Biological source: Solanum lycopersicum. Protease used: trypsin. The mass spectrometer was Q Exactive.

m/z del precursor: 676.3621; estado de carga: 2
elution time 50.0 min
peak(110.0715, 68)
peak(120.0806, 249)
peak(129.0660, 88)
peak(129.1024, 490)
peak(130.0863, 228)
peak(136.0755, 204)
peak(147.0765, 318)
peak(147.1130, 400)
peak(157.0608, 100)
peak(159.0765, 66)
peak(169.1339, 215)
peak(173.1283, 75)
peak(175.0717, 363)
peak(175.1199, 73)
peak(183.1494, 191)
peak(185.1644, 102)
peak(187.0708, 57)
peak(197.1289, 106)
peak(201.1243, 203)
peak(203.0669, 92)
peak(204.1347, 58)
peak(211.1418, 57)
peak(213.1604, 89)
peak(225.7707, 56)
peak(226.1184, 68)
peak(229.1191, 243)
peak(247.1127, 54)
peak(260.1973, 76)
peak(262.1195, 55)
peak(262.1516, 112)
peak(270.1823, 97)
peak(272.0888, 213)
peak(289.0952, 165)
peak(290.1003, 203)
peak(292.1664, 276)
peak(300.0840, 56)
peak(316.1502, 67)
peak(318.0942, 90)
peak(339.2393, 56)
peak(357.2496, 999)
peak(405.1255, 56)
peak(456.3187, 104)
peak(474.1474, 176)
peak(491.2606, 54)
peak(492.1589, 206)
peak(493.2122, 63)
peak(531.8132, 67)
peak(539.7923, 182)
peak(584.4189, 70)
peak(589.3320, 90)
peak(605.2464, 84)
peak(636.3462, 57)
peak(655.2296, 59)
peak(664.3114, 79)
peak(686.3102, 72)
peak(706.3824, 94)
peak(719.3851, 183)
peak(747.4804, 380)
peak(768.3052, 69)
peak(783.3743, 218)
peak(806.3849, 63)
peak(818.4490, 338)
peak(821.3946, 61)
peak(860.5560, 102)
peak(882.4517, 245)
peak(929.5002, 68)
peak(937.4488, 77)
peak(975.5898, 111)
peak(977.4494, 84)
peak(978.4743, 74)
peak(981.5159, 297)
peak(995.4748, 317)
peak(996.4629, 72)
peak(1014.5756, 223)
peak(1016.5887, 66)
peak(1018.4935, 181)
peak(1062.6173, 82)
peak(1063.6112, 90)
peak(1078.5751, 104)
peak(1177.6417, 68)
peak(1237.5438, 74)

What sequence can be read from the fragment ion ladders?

Converting the precursor at m/z 676.3621 (2+) to neutral mass gives 1350.710 Da.

Stepping through the y ions from the C-terminus, beginning from water plus a proton (19.018):
y1 147.1130: +128.0952 = K
y2 260.1973: +113.0843 = L/I
y3 357.2496: +97.0523 = P
y4 456.3187: +99.0691 = V
y5 584.4189: +128.1002 = K
y6 747.4804: +163.0615 = Y
y7 860.5560: +113.0756 = L/I
y8 975.5898: +115.0338 = D
y9 1062.6173: +87.0275 = S
y10 1177.6417: +115.0244 = D
From the last y ion to the whole peptide (MH+): 174.08 = a mass that would fit S + S

Reading the b ions from the N-terminus, with a proton (1.007) as the start:
b2 175.0717: +174.0644 = a mass that would fit S + S
b3 290.1003: +115.0286 = D
b5 492.1589: +202.0586 = a gap consistent with A + M, or D + S
b6 605.2464: +113.0875 = L/I
b7 768.3052: +163.0588 = Y
b9 995.4748: +227.1696 = a gap consistent with K + V
Interval from the last b ion to the full peptide (MH+ less H2O): 338.23 = a stretch that the mass alone does not identify

From these steps alone: [gap 174.0644]DSDLYKVPLK. Mass does not tell L from I, so L stands for either.

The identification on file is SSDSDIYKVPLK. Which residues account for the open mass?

SS weighs 174.064, for the gap of 174.0644.
Total: 1350.703 Da calculated, 1350.710 Da from the precursor.

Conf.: very strong, 99%
Peak assignments:
y1-H2O: 129.1024
y1-NH3: 130.0863
imm. Y: 136.0755
a2: 147.0765
y1: 147.1130
b2-H2O: 157.0608
VP-CO internal: 169.1339
b2: 175.0717
VP internal: 197.1289
DI-CO internal: 201.1243
SD internal: 203.0669
DI internal: 229.1191
y2: 260.1973
b3-H2O: 272.0888
b3: 290.1003
YK internal: 292.1664
DSD-H2O internal: 300.0840
SDI internal: 316.1502
DSD internal: 318.0942
y3-H2O: 339.2393
y3: 357.2496
SDSD internal: 405.1255
y4: 456.3187
b5-H2O: 474.1474
b5: 492.1589
y9^2+: 531.8132
y5: 584.4189
y10^2+: 589.3320
b6: 605.2464
y6: 747.4804
b7: 768.3052
y7: 860.5560
y8: 975.5898
b9-H2O: 977.4494
b9: 995.4748
y9: 1062.6173
y9 isotope: 1063.6112
y10: 1177.6417